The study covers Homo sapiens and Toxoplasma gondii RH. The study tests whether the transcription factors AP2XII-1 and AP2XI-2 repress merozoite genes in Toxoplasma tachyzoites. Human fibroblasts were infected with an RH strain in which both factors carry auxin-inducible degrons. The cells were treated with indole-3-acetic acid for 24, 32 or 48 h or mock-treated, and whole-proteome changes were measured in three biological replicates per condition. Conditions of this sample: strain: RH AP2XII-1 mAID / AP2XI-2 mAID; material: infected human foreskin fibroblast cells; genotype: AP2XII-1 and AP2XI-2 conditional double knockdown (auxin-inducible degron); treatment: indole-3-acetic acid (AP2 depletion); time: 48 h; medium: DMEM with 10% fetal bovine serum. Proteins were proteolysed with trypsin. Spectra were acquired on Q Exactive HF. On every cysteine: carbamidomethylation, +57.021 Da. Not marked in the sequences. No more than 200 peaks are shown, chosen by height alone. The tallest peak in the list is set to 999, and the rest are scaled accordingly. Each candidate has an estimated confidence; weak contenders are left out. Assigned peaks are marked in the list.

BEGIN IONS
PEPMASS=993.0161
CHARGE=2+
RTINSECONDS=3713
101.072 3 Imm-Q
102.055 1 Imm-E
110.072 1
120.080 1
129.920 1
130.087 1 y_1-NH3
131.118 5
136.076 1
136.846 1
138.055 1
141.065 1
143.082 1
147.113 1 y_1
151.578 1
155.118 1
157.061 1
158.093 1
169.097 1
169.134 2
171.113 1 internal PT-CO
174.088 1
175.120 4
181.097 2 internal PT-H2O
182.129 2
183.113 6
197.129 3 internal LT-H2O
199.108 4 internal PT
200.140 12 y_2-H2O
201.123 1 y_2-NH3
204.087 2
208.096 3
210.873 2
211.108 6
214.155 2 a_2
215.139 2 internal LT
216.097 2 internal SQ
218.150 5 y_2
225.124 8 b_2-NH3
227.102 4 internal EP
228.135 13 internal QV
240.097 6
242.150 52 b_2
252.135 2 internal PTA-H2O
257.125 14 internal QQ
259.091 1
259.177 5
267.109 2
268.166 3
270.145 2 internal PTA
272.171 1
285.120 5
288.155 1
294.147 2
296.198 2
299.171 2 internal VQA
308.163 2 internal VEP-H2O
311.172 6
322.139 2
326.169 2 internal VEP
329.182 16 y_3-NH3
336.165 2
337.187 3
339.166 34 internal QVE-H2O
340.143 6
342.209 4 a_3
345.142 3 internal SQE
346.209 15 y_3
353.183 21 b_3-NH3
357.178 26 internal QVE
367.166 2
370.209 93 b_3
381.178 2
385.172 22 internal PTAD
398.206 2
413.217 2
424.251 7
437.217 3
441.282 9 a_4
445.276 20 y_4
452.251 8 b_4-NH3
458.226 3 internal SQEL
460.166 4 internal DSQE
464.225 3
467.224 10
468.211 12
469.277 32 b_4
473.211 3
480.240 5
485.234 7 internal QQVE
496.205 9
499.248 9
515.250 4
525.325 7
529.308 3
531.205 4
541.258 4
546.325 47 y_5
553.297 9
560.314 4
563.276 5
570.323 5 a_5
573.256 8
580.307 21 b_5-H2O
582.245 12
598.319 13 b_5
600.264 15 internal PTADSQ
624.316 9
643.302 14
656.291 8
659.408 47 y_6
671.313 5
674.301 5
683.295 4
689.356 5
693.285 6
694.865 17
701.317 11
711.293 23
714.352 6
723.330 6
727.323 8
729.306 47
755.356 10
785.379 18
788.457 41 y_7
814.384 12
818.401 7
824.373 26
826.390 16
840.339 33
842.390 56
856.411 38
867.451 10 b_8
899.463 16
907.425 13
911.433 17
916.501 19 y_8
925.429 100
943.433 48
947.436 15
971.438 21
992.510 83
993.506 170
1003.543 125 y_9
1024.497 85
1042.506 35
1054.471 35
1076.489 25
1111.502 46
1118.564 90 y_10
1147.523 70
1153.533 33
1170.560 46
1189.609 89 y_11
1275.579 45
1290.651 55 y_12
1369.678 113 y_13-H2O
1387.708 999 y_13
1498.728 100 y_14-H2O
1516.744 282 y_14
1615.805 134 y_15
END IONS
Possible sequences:
1) LQQVEPTADSQELTVQAK (confidence 0.99)
Modified residues: none
Calculated monoisotopic mass: 1984.0113 Da
Precursor error: +3.2 ppm
Bond coverage: 16 of 17
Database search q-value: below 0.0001
Protein match: Myosin-D (Q9XYF6)
Protein positions: 66-83
Organism: Toxoplasma gondii
Observed mass: 1984.018 Da
Stretches of unproven order: L1-Q2
Looks chimeric with: GKEEQAAAAPVASVPEENSASSATDEYQAEEEEEQKR (4+), giving y_1 175.120, y_4 560.314, b_6 643.302, y_5 689.356, b_8 785.379, y_6 818.401, b_9 856.411, y_8 1076.489, y_9 1147.523, y_10 1275.579